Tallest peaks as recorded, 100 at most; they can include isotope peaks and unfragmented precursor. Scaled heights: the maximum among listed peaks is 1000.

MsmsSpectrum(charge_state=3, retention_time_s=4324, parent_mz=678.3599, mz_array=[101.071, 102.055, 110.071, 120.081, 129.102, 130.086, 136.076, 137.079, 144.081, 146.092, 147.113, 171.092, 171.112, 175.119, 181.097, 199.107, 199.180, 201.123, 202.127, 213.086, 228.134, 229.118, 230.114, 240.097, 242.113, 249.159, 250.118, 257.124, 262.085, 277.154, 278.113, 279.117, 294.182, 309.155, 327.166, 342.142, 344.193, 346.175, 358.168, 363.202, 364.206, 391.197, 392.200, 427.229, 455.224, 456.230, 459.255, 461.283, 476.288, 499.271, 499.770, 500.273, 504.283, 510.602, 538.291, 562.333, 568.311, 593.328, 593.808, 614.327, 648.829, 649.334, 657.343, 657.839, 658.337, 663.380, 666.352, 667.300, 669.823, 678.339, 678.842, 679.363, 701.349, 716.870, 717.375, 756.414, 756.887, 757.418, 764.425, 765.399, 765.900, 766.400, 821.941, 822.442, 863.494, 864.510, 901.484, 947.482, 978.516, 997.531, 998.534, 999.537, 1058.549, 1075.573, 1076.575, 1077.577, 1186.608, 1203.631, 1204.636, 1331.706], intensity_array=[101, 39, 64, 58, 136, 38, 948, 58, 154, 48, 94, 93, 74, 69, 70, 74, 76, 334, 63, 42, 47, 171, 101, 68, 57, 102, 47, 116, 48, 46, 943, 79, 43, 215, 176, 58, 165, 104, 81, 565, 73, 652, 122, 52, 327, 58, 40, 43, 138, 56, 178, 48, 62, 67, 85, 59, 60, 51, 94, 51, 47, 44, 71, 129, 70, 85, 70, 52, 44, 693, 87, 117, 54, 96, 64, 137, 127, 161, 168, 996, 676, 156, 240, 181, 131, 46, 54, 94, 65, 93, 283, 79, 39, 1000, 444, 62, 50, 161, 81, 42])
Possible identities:
- GGYIIPTQQPDVTTTASRK - confident
PTMs: none
Theoretical neutral mass: 2032.0589 Da
Bonds covered: 14 of 18
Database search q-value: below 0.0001
Observed mass: 2032.058 Da
Residues whose order the peaks leave open: G1-Y3, A16-R18
Fragment assignments:
- y1, 147.113
- y4, 461.283
- y5, 562.333
- y6, 663.380
- y7, 764.425
- y8, 863.494
- y9, 978.516
- y10, 1075.573
- y10++, 538.291
- y11, 1203.631
- y12++, 666.352
- y13++, 716.870
- y14++, 765.399
- y15++, 821.941
- b3, 278.113
- b4, 391.197
- b5, 504.283
- y1-H2O, 129.102
- y1-NH3, 130.086
- y10-NH3, 1058.549
- y11-NH3, 1186.608
- y11-NH3++, 593.808
- y12-H2O++, 657.343
- y12-NH3++, 657.839
- y14-NH3++, 756.887
- a3, 250.118
- a4, 363.202
- a5, 476.288
- internal PT-CO, 171.112
- internal PT-H2O, 181.097
- internal PT, 199.107
- internal VT, 201.123
- internal PD, 213.086
- internal TQ, 230.114
- internal YI-CO, 249.159
- internal QQ, 257.124
- internal YI, 277.154
- internal PTQ-H2O, 309.155
- internal PTQ, 327.166
- internal PTQQ, 455.224
- internal PTQQPD, 667.300
- Imm-Q, 101.071
- Imm-Y, 136.076
- Imm-Y iso1, 137.079
- internal VT iso1, 202.127
- b3 iso1, 279.117
- a4 iso1, 364.206
- b4 iso1, 392.200
- internal PTQQ iso1, 456.230
- y12-NH3++ iso1, 658.337
- y13++ iso1, 717.375
- y14++ iso1, 765.900
- y14++ iso2, 766.400
- y15++ iso1, 822.442
- y10 iso1, 1076.575
- y10 iso2, 1077.577
- y11 iso1, 1204.636

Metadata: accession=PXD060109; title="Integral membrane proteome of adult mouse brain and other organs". Taxonomy: Mus musculus. Sample conditions: genotype: wild type; material: intestine; extract: integral membrane fraction (carbonate-extracted); time: adult. Digestion of the proteins employed trypsin.